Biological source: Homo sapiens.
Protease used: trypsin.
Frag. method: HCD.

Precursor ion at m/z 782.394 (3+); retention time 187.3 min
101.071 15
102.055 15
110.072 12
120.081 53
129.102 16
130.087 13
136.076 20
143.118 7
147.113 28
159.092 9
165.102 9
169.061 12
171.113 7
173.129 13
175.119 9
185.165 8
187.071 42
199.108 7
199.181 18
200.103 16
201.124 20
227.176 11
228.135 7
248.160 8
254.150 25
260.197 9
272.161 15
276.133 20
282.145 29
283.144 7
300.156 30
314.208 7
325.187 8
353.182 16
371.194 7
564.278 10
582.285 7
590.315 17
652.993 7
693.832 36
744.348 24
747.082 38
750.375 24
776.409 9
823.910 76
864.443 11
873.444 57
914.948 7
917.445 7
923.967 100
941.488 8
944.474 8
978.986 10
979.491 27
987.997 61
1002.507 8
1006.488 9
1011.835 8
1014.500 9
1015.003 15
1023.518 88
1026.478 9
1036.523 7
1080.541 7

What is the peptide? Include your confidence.
EGIAQTVFLGLNRSDYMFQR (prob. 99%)

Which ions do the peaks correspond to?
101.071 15 Imm-Q
102.055 15 a(1)
110.072 12 unassigned
120.081 53 Imm-F
129.102 16 unassigned
130.087 13 unassigned
136.076 20 Imm-Y
143.118 7 internal-GI-CO
147.113 28 unassigned
159.092 9 unassigned
165.102 9 unassigned
169.061 12 b(2)-H2O
171.113 7 internal-GI
173.129 13 internal-TV-CO
175.119 9 y(1)
185.165 8 unassigned
187.071 42 b(2)
199.108 7 unassigned
199.181 18 unassigned
200.103 16 internal-AQ
201.124 20 internal-TV
227.176 11 unassigned
228.135 7 internal-LN
248.160 8 unassigned
254.150 25 unassigned
260.197 9 unassigned
272.161 15 a(3)
276.133 20 internal-FQ
282.145 29 b(3)-H2O
283.144 7 unassigned
300.156 30 b(3)
314.208 7 unassigned
325.187 8 unassigned
353.182 16 b(4)-H2O
371.194 7 b(4)
564.278 10 unassigned
582.285 7 b(6)-H2O
590.315 17 unassigned
652.993 7 unassigned
693.832 36 y(11)^2
744.348 24 y(5)
747.082 38 unassigned
750.375 24 y(12)^2
776.409 9 unassigned
823.910 76 y(13)^2
864.443 11 y(14)-H2O^2
873.444 57 y(14)^2
914.948 7 unassigned
917.445 7 unassigned
923.967 100 y(15)^2
941.488 8 unassigned
944.474 8 unassigned
978.986 10 y(16)-H2O^2
979.491 27 y(16)-NH3^2
987.997 61 y(16)^2
1002.507 8 unassigned
1006.488 9 unassigned
1011.835 8 unassigned
1014.500 9 unassigned
1015.003 15 y(17)-NH3^2
1023.518 88 y(17)^2
1026.478 9 unassigned
1036.523 7 unassigned
1080.541 7 unassigned

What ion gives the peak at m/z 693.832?
m/z 693.832 corresponds to y(11)^2, i.e. the last 11 residues (GLNRSDYMFQR), charge 2+.

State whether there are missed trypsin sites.
1 in total, after R13.

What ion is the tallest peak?
The peak at m/z 923.967 comes from y(15)^2, that is, the last 15 residues (TVFLGLNRSDYMFQR), charge 2+.